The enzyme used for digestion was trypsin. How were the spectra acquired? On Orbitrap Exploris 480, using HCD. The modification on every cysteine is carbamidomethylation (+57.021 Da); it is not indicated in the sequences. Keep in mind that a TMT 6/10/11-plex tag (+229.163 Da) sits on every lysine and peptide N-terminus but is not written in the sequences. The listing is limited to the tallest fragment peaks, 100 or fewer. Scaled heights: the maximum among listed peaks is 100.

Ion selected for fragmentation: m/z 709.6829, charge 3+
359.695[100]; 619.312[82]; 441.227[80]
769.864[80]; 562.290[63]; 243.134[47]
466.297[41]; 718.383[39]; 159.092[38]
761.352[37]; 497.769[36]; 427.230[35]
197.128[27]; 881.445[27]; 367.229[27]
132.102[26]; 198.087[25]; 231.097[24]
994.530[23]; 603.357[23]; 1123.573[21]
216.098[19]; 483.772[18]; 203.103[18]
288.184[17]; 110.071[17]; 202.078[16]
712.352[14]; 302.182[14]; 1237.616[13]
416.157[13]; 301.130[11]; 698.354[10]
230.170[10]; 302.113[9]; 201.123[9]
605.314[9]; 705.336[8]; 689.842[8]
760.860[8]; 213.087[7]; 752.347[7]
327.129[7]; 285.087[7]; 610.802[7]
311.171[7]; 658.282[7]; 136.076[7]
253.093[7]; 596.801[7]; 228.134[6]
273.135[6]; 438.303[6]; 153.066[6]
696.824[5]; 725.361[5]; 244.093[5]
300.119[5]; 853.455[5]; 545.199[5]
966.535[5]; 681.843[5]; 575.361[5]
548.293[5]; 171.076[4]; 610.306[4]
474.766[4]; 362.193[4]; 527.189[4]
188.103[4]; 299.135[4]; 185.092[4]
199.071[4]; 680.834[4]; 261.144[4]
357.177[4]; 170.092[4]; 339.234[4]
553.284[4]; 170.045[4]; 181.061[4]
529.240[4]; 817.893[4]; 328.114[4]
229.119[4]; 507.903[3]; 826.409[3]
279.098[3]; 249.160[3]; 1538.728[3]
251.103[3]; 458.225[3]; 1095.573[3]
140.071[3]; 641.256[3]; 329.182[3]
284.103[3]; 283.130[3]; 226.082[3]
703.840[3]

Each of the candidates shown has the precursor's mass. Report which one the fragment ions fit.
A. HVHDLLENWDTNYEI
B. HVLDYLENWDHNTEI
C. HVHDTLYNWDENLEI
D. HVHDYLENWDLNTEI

The answer is HVHDYLENWDLNTEI, option D. Matching the b and y ions to the spectrum gives 8 for A, 6 for B, 12 for C and 21 for D.

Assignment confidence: very high, 99%
What each peak is: 110.071 (immonium H) | 132.102 (y1) | 136.076 (immonium Y) | 159.092 (immonium W) | 188.103 (internal NT-CO) | 198.087 (internal NT-H2O) | 201.123 (internal DL-CO) | 203.103 (internal TE-CO) | 213.087 (internal TE-H2O) | 216.098 (internal NT) | 226.082 (internal EN-H2O) | 228.134 (internal LN) | 229.119 (internal DL) | 230.170 (whole tag) | 231.097 (internal TE) | 243.134 (y2-H2O) | 244.093 (internal EN) | 251.103 (internal DY-CO) | 253.093 (internal HD) | 261.144 (y2) | 273.135 (internal NW-CO) | 279.098 (internal DY) | 301.130 (internal NW) | 302.113 (internal WD) | 302.182 (b3++) | 311.171 (internal LNT-H2O) | 329.182 (internal LNT) | 339.234 (a1) | 357.177 (internal LEN) | 359.695 (b4++) | 362.193 (y3) | 367.229 (b1) | 416.157 (internal HDY) | 438.303 (a2) | 441.227 (b5++) | 458.225 (y4-H2O) | 466.297 (b2) | 497.769 (b6++) | 529.240 (internal HDYL) | 545.199 (internal ENWD) | 553.284 (b7-H2O++) | 562.290 (b7++) | 575.361 (a3) | 603.357 (b3) | 610.306 (b8-H2O++) | 610.802 (b8-NH3++) | 619.312 (b8++) | 703.840 (b9-NH3++) | 712.352 (b9++) | 718.383 (b4) | 760.860 (b10-H2O++) | 761.352 (b10-NH3++) | 769.864 (b10++) | 817.893 (b11-NH3++) | 826.409 (b11++) | 853.455 (a5) | 881.445 (b5) | 966.535 (a6) | 994.530 (b6) | 1095.573 (a7) | 1123.573 (b7) | 1237.616 (b8) | 1538.728 (b10)